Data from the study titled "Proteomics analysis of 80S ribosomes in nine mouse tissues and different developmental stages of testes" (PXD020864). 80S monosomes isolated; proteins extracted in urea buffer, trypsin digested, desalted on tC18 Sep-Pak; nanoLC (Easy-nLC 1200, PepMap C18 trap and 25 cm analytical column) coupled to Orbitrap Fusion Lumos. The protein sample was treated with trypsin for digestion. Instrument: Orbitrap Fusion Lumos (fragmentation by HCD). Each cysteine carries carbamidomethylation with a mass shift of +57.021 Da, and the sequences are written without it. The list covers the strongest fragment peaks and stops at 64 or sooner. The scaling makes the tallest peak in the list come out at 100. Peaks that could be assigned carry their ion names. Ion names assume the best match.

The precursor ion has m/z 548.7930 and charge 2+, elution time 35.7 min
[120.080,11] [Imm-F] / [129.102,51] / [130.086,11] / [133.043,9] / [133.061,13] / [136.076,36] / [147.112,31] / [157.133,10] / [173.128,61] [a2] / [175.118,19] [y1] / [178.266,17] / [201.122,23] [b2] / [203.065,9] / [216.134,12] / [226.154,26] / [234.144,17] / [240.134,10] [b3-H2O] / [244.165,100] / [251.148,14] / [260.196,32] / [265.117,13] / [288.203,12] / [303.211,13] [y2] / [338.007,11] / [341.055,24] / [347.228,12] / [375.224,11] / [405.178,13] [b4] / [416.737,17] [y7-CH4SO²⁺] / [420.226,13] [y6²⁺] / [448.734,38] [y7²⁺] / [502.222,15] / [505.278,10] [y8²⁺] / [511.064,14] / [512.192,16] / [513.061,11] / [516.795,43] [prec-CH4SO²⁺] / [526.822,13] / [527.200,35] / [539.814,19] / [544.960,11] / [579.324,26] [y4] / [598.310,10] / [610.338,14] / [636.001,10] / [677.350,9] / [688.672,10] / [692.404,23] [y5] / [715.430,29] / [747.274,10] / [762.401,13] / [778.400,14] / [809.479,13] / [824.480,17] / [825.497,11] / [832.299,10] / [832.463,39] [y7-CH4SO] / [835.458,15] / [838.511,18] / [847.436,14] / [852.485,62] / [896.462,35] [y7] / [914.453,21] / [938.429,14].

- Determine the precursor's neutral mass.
  Neutral mass = 2 × (m/z − 1.00728) = 1095.571 Da.

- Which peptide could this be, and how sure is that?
  * SLGM(+15.99)IFEKR	firm